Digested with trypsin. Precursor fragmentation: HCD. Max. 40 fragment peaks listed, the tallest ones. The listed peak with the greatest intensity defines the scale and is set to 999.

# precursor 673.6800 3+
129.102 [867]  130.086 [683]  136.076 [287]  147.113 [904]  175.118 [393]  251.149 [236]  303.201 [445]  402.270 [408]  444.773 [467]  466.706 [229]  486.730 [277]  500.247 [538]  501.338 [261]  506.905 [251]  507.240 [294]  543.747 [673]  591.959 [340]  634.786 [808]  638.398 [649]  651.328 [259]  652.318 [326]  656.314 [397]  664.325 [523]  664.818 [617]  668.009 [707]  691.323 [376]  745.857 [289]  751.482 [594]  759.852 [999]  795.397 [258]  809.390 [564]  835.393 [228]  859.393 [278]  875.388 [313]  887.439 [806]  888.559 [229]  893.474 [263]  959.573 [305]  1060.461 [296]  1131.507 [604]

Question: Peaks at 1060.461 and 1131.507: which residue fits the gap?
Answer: Here the gap is 71.046, a match for alanine (A) with its residue mass of 71.037.

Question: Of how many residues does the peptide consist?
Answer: 19 residues in total.

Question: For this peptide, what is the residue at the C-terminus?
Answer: Lysine (K).

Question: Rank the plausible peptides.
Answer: RVEDSSSNGQAHIHVVGVK (almost certain)

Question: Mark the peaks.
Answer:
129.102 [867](y1-H2O)  130.086 [683](y1-NH3)  136.076 [287](?)  147.113 [904](y1)  175.118 [393](?)  251.149 [236](internal-HI)  303.201 [445](y3)  402.270 [408](y4)  444.773 [467](y8++)  466.706 [229](b9++)  486.730 [277](?)  500.247 [538](b4)  501.338 [261](y5)  506.905 [251](?)  507.240 [294](?)  543.747 [673](?)  591.959 [340](?)  634.786 [808](b12++)  638.398 [649](y6)  651.328 [259](?)  652.318 [326](?)  656.314 [397](?)  664.325 [523](?)  664.818 [617](?)  668.009 [707](prec-NH3+++)  691.323 [376](b13++)  745.857 [289](?)  751.482 [594](y7)  759.852 [999](b14++)  795.397 [258](?)  809.390 [564](b15++)  835.393 [228](?)  859.393 [278](?)  875.388 [313](b8)  887.439 [806](b17++)  888.559 [229](?)  893.474 [263](?)  959.573 [305](y9)  1060.461 [296](b10)  1131.507 [604](b11)

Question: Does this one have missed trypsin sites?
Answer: No cut occurred after R1, so the count is 1.

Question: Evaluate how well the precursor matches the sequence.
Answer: From the calculated m/z, 673.6837, an error of -5.5 ppm follows.

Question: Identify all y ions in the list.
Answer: y1, y3, y4, y5, y6, y7, y8 and y9.